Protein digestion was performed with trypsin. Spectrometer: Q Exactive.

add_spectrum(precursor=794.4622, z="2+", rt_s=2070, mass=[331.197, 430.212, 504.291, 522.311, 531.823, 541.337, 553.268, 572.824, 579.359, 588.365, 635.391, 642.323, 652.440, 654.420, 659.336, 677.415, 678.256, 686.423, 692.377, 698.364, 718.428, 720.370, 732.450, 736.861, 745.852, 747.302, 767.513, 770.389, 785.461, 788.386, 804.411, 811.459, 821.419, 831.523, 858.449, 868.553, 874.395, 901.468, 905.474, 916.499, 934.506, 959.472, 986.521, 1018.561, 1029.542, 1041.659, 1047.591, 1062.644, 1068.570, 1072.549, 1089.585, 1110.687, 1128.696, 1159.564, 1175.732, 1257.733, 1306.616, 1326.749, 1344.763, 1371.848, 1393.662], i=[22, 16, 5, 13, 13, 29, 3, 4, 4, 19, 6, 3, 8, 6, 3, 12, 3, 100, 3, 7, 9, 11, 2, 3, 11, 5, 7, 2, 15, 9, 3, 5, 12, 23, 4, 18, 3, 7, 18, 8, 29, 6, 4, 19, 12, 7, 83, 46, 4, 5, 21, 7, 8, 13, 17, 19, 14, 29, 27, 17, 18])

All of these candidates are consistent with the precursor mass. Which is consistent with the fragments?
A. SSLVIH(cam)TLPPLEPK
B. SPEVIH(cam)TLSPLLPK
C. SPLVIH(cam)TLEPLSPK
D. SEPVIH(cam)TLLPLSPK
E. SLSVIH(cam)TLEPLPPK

Answer: D

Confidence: 90%
Fragment assignments: 331.197 y3, 541.337 y5, 654.420 y6, 767.513 y7, 868.553 y8, 1062.644 y9, 531.823 y9^2+, 1175.732 y10, 588.365 y10^2+, 1371.848 y12, 686.423 y12^2+, 720.370 b6, 821.419 b7, 934.506 b8, 1047.591 b9, 572.824 b10^2+, 1257.733 b11, 1344.763 b12, 579.359 y10-H2O^2+, 677.415 y12-H2O^2+, 916.499 b8-H2O, 1326.749 b12-H2O, 692.377 a6, 785.461 precursor-H2O^2+, 522.311 int(IH(cam)TL), 718.428 int(PVIH(cam)TL)